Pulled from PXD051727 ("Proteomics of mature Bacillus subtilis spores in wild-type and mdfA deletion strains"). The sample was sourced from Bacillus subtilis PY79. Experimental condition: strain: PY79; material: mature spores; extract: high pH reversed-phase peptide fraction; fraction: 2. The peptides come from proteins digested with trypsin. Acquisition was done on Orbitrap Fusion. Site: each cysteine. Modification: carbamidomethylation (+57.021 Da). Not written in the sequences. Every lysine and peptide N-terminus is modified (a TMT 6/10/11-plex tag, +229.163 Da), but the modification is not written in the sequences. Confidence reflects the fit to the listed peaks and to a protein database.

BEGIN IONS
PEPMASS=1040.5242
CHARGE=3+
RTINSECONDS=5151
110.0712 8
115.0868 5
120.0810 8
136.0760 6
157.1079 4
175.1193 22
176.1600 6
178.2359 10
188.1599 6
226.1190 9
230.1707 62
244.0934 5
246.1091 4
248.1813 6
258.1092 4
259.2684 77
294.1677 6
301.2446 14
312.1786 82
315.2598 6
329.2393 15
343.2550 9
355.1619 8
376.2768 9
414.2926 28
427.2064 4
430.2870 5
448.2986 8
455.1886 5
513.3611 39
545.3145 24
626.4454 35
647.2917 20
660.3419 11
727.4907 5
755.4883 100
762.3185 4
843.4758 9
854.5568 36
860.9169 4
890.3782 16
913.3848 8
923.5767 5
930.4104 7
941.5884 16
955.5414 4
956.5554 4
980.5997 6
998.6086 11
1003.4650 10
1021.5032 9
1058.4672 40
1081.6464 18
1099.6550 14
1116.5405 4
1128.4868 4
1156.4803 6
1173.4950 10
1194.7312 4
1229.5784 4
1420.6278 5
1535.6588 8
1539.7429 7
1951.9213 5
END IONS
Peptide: IAVLEVSGTIQDNGDSSSLLGADGYN[Deamidated]HR as its M+1 isotope
How sure: 85%
Runners-up: IAVLEVSGTIQDN[Deamidated]GDSSSLLGADGYN[Deamidated]HR, 5%
The 1 Da shift has two readings: isotope or deamidation.
Theoretical neutral mass: 3117.5417 Da | Organism: Bacillus subtilis | Neutral mass: 3118.551 Da (M+1 peak) | Residues the ladder does not order: I10-S18, G21-A22, G24-Y25
Marked peaks (best match): 755.49 (b5); 312.18 (y2); 230.17 (tag ion); 513.36 (b3); 854.56 (b6); 626.45 (b4); 414.29 (b2); 175.12 (y1); 647.29 (y5); 1081.65 (b9-H2O); 890.38 (y8); 941.59 (b7); 1099.66 (b9); 998.61 (b8); 1003.47 (y9); 343.26 (b1); 110.07 (H immonium); 315.26 (a1); 136.08 (Y immonium); 294.17 (y2-H2O); 980.60 (b8-H2O); 244.09 (internal-QD); 727.49 (a5); 923.58 (b7-H2O); 427.21 (y3); 762.32 (y6); 1116.54 (y10); 157.11 (y1-H2O); 246.11 (internal-SGT); 1194.73 (b10-H2O)